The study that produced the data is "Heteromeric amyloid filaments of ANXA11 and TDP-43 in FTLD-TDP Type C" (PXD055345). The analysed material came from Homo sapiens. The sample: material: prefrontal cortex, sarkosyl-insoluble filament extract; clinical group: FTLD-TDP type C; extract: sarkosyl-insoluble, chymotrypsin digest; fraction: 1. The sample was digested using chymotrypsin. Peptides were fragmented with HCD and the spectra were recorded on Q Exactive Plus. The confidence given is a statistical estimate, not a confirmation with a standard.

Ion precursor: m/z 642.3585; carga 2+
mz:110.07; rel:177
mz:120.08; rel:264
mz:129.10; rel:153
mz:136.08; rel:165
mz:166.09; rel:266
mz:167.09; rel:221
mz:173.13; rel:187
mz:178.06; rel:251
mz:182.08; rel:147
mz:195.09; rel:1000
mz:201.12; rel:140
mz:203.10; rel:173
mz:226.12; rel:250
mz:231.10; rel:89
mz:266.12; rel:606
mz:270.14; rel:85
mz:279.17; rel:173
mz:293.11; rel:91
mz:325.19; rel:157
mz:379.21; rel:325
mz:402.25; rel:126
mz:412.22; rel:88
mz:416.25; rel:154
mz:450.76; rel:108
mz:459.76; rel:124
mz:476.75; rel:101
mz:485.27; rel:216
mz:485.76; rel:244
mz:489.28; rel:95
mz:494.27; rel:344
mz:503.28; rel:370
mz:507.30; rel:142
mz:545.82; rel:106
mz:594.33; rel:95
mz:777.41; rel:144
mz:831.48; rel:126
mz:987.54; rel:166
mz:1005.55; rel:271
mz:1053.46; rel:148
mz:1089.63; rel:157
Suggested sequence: GHALKPQVSSIF (confident, 99%)
Modifications: none; Monoisotopic mass: 1282.7034 Da; Error: -0.7 ppm; Protein match: Alkyldihydroxyacetonephosphate synthase, peroxisomal (AGPS, O00116); Residues: 429-440; Residues the ladder does not order: G1-H2, P6-V8
Peak annotations: 166.09 y1 +F, 279.17 y2 +I, 777.41 y7, 1089.63 y10 +ALK, 195.09 b2 +GH, 266.12 b3 +A, 379.21 b4 +L, 507.30 b5 +K, 831.48 b8 +PQV, 416.25 b8++, 459.76 b9++ +S, 1005.55 b10 +S, 503.28 b10++, 450.76 b9-H2O++, 987.54 b10-H2O, 494.27 b10-H2O++, 167.09 a2, 173.13 internal SI-CO, 201.12 internal SI, 226.12 internal PQ, 325.19 internal PQV, 412.22 internal PQVS, 110.07 imm H, 120.08 imm F